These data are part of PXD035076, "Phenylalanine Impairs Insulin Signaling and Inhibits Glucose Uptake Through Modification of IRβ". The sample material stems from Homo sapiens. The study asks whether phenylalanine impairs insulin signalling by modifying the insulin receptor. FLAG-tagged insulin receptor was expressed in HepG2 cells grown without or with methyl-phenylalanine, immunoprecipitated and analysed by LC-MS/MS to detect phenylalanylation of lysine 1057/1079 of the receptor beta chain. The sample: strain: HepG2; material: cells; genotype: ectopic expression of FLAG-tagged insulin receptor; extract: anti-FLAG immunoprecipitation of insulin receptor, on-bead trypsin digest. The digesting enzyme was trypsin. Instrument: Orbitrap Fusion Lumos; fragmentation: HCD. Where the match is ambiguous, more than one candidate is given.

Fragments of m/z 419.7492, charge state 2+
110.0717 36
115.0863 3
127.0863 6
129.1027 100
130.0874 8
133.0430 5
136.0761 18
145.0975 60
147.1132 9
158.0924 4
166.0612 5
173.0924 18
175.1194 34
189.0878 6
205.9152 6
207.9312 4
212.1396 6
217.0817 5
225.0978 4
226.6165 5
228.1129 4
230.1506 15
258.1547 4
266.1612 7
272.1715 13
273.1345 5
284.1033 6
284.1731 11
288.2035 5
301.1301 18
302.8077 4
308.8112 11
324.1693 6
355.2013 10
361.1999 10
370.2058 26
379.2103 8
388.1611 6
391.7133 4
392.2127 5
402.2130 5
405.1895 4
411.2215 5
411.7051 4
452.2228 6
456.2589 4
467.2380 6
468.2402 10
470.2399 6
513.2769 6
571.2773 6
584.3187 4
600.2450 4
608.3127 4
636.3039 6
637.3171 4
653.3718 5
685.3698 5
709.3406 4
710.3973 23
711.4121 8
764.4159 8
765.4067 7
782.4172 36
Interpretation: KGEVIHR
ID confidence: strong
Other candidates: -
Calculated mass: 837.4821 Da | Intensity explained: 15% | Bond coverage: 3 of 6 | Neutral mass: 837.484 Da
Labelled peaks:
110.0717 36 imm. H
115.0863 3 n/a
127.0863 6 n/a
129.1027 100 n/a
130.0874 8 n/a
133.0430 5 n/a
136.0761 18 n/a
145.0975 60 n/a
147.1132 9 n/a
158.0924 4 y(1)-NH3
166.0612 5 n/a
173.0924 18 n/a
175.1194 34 y(1)
189.0878 6 n/a
205.9152 6 n/a
207.9312 4 n/a
212.1396 6 n/a
217.0817 5 n/a
225.0978 4 n/a
226.6165 5 n/a
228.1129 4 n/a
230.1506 15 n/a
258.1547 4 n/a
266.1612 7 n/a
272.1715 13 n/a
273.1345 5 n/a
284.1033 6 n/a
284.1731 11 n/a
288.2035 5 n/a
301.1301 18 n/a
302.8077 4 n/a
308.8112 11 n/a
324.1693 6 n/a
355.2013 10 n/a
361.1999 10 n/a
370.2058 26 n/a
379.2103 8 n/a
388.1611 6 n/a
391.7133 4 n/a
392.2127 5 n/a
402.2130 5 n/a
405.1895 4 n/a
411.2215 5 n/a
411.7051 4 n/a
452.2228 6 n/a
456.2589 4 n/a
467.2380 6 n/a
468.2402 10 n/a
470.2399 6 n/a
513.2769 6 n/a
571.2773 6 n/a
584.3187 4 n/a
600.2450 4 n/a
608.3127 4 n/a
636.3039 6 n/a
637.3171 4 n/a
653.3718 5 y(5)
685.3698 5 n/a
709.3406 4 n/a
710.3973 23 y(6)
711.4121 8 n/a
764.4159 8 n/a
765.4067 7 n/a
782.4172 36 n/a